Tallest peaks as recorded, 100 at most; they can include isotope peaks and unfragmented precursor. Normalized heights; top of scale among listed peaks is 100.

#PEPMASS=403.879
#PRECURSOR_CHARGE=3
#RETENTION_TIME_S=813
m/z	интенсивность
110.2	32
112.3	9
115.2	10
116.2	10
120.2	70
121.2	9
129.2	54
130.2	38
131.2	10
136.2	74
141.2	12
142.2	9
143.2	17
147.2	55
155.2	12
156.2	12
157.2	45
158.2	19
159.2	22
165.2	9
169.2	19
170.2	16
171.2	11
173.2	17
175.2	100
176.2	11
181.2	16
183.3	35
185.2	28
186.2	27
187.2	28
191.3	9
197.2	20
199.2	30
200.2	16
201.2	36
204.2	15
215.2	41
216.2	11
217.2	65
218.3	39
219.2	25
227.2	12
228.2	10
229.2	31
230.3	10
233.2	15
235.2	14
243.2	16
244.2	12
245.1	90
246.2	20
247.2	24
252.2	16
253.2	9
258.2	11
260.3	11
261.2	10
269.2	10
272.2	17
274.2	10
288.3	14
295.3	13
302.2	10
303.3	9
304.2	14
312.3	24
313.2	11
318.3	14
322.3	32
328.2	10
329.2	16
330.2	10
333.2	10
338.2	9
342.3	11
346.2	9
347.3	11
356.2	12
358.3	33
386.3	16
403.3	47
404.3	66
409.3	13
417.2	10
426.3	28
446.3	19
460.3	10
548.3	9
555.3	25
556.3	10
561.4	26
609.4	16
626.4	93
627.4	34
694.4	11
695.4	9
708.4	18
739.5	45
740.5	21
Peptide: LDELIAENHR
Estimated confidence: firm, 99%
Molecular formula: C51H84N16O18 | Calculated mass: 1208.6149 Da | Explained intensity: 25% | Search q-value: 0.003 | Taxon: Apis mellifera | Order not fixed by the main ion series: L1-D2
Interpreted peaks:
175.2  y1 +R
312.3  y2 +H
426.3  y3 +N
555.3  y4 +E
626.4  y5 +A
739.5  y6 +I
229.2  b2 +LD
358.3  b3 +E
157.2  y1-H2O
295.3  y2-NH3
409.3  y3-NH3
201.2  a2
110.2  imm H
556.3  y4 iso1
627.4  y5 iso1
740.5  y6 iso1

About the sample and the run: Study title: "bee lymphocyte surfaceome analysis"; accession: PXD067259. The sample derives from Apis mellifera. Hemolymph hemocytes pelleted, washed with EDTA-DPBS or EDTA-ABC, cell-surface shaving with trypsin 1 h at 37°C, supernatant further digested 16 h, Omix tip cleanup; nano LC (uPAC column) on Orbitrap Exploris 240, 60 min DDA shotgun. The digesting enzyme was trypsin. These are HCD spectra acquired on Orbitrap Exploris 240. MS2 resolution: low (0.5 m/z tolerance).